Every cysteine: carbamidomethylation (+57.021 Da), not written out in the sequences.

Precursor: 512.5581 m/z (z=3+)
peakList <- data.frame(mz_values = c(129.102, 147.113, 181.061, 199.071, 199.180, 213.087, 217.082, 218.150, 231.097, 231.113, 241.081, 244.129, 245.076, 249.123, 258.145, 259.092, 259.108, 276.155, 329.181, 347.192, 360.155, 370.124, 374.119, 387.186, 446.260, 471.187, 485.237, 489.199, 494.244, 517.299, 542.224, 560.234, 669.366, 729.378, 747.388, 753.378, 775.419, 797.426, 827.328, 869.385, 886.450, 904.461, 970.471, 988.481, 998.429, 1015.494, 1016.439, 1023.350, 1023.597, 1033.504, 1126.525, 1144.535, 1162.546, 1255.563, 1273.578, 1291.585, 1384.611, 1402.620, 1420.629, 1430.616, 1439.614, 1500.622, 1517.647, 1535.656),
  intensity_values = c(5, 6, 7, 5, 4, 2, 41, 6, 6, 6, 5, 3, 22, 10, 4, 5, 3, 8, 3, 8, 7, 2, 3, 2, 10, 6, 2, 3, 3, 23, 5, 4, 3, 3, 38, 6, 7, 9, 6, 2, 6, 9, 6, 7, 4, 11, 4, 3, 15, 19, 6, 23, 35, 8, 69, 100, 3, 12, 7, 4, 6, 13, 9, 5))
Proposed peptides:
* DEEEEEEKLEEK (confidence 99%)
PTMs: none; Chemical formula: C62H98N14O31; Calculated mass: 1534.6522 Da; Intensity explained: 59%; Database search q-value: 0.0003; Protein match: Calnexin (Canx, P35564); Species: Mus musculus; Precursor neutral mass: 1534.652 Da
What each peak is: 147.113: y1; 276.155: y2; 775.419: y6; 904.461: y7; 1033.504: y8; 1162.546: y9; 1291.585: y10; 1420.629: y11; 245.076: b2; 374.119: b3; 129.102: y1-H2O; 258.145: y2-H2O; 387.186: y3-H2O; 886.450: y7-H2O; 1015.494: y8-H2O; 1144.535: y9-H2O; 1273.578: y10-H2O; 1402.620: y11-H2O; 217.082: a2; 1535.656: precursor; 231.097: int(EE-CO); 241.081: int(EE-H2O); 259.092: int(EE)

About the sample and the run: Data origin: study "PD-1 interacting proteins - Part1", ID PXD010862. The sample was prepared from Mus musculus. Recorded for this sample: material: CD4+ effector T cells; extract: Strep-Tactin affinity purification of PD-1 complexes. Proteins were digested with trypsin. Data acquired on Orbitrap Fusion Lumos. The peak lists were processed by MaxQuant, which moves fragments of known charge to their 1+ m/z.